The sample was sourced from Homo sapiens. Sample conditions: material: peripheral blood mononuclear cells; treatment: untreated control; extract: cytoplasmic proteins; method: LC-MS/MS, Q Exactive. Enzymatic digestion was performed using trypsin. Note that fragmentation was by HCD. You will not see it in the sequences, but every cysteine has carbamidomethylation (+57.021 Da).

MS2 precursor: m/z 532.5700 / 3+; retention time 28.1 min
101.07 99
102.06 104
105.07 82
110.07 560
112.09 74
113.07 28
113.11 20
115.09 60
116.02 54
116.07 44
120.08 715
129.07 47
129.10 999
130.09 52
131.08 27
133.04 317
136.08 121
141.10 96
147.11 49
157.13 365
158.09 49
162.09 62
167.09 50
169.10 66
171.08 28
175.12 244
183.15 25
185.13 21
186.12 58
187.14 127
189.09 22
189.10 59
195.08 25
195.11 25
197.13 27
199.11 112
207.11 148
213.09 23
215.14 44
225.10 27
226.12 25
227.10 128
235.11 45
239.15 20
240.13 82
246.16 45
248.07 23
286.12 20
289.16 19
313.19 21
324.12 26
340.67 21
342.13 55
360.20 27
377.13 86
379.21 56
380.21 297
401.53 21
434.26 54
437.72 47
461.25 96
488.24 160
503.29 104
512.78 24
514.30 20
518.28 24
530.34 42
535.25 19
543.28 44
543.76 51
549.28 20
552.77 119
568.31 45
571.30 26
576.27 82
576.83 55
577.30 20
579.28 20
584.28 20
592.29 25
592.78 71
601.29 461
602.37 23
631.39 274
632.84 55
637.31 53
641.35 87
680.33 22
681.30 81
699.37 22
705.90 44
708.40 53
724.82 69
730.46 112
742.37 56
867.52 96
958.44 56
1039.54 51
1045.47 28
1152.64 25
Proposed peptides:
  FSCPETDSHRFGR (prob. 99%)
Mods: only the fixed ones | Monoisotopic mass: 1594.6947 Da | Mass error: -4.1 ppm | Share of listed intensity explained: 43% | Taxon: Homo sapiens | Stretches of unproven order: S8-R10, F11-G12
Annotated peaks:
ion	m/z
imm(F)	120.08
imm(H)	110.07
y10++	601.29
imm(C(cam))	133.04
y6++	380.21
y1+	175.12
y8++	488.24
a2+	207.11
y9++	552.77
imm(E)	102.06
b3-H2O+	377.13
y11++	681.30
imm(R-NH3)	112.09
y10-NH3++	592.78
y12++	724.82
y3+	379.21
y6-NH3+	742.37
y9-H2O++	543.76
y1-NH3+	158.09
y7++	437.72
b2+	235.11
y10-H2O++	592.29
y4-NH3+	518.28
Likely co-fragmented peptide: AIKELGDHVTNLRK (3+), giving y1+ 147.11, b2+ 185.13, y5+ 631.39, y6+ 730.46, y7+ 867.52, y10+ 1152.64